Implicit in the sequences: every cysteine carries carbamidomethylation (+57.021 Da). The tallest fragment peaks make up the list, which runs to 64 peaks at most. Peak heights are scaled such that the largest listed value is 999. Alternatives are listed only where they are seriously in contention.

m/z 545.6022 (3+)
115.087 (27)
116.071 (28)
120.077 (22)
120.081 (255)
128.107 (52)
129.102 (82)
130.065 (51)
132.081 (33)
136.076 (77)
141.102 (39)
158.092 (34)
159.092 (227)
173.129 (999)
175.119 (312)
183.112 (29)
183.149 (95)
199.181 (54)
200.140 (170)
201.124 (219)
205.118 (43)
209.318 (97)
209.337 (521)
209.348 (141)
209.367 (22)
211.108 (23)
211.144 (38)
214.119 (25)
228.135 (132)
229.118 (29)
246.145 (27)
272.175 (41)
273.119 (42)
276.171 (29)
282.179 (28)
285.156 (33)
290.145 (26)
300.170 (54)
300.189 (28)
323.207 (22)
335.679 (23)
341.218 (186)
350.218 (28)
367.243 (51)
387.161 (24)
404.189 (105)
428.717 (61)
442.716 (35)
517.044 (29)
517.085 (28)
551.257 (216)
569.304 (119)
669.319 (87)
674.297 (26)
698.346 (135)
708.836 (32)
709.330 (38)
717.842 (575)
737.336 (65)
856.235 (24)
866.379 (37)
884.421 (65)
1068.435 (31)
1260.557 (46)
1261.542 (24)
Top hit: SLPLRSDEWFNDR
ID confidence: 0.99
Other contenders: none
Mods: none
Precursor mass error: -0.1 ppm
Intensity explained: 60%
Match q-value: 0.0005
Neutral mass: 1633.785 Da
Stretches of unproven order: S1-L2, L4-R5, S6-D7
Marked peaks: a2 173.129, y11²⁺ 717.842, y1 175.119, immonium F 120.081, immonium W 159.092, b2 201.124, y4 551.257, int(PLRSDE) 698.346, int(PLRSD) 569.304, y3 404.189, int(LP-CO) 183.149, y10²⁺ 669.319, y5 737.336, int(PLR) 367.243, y2-NH3 273.119, int(LP) 211.144, y11-NH3²⁺ 709.330, y6 866.379, y1-NH3 158.092, y11-H2O²⁺ 708.836, y8 1068.435, b2-H2O 183.112, y2 290.145, y3-NH3 387.161

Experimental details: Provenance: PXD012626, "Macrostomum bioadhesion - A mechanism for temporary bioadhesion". The material is from Macrostomum lignano. Footprint, tail tissue or PNA pull-down proteins reduced (DTT), alkylated (iodoacetamide), digested with trypsin, chymotrypsin, V8, LysC or LysN, ZipTip C18 cleanup; nano-HPLC C18 column coupled to Q Exactive. Sample conditions: strain: DV1. Proteins were cut into peptides with trypsin. Fragmentation by HCD; spectra measured on Q Exactive.